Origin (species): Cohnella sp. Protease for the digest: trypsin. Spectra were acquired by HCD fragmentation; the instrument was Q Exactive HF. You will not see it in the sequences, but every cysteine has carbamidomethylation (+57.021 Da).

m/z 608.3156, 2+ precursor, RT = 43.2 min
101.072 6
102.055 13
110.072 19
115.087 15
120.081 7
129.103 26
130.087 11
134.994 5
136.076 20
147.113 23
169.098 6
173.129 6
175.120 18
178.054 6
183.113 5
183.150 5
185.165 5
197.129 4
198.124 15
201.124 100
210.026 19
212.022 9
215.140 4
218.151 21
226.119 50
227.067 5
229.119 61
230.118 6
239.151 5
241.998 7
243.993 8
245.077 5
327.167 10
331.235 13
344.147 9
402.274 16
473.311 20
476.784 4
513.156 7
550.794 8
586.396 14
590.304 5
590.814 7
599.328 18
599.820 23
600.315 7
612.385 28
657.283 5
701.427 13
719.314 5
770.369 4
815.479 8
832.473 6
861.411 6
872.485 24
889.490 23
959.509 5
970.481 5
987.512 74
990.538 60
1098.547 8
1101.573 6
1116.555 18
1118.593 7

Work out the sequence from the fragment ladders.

At charge 2+, a precursor m/z of 608.3156 gives a neutral mass of 1214.617 Da.

Reading from the C-terminal end, the y series starts at water plus a proton (19.018):
y1 147.113: +128.095 = K
y2 218.151: +71.038 = A
y3 331.235: +113.084 = L/I
y4 402.274: +71.039 = A
y5 473.311: +71.037 = A
y6 586.396: +113.085 = L/I
y7 701.427: +115.031 = D
y9 872.485: +171.058 = perhaps G + N (order unknown)
y10 987.512: +115.027 = D
y11 1116.555: +129.043 = E
Between the last y ion and the whole peptide (MH+): 99.07 = V

Stepping through the b ions from the N-terminus, beginning from a proton (1.007):
b2 229.119: +228.112 = perhaps D + L/I, or E + V, or M + P (order unknown)
b3 344.147: +115.028 = D

What the steps support is VED[171.058]DLAALAK; they leave the rest open. Read L as L or I.

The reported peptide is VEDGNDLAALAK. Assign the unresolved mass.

GN weighs 171.064, for the gap of 171.058.
Its calculated mass is 1214.614 Da, and the precursor gives 1214.617.

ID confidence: near certain
Fragment assignments: y1 147.113, y2 218.151, y3 331.235, y4 402.274, y5 473.311, y6 586.396, y7 701.427, y9 872.485, y10 987.512, y11 1116.555, b2 229.119, b3 344.147, y1-H2O 129.103, y1-NH3 130.087, y10-NH3 970.481, y11-H2O 1098.547, a2 201.124, internal ED-H2O 227.067, internal ED 245.077, Imm-E 102.055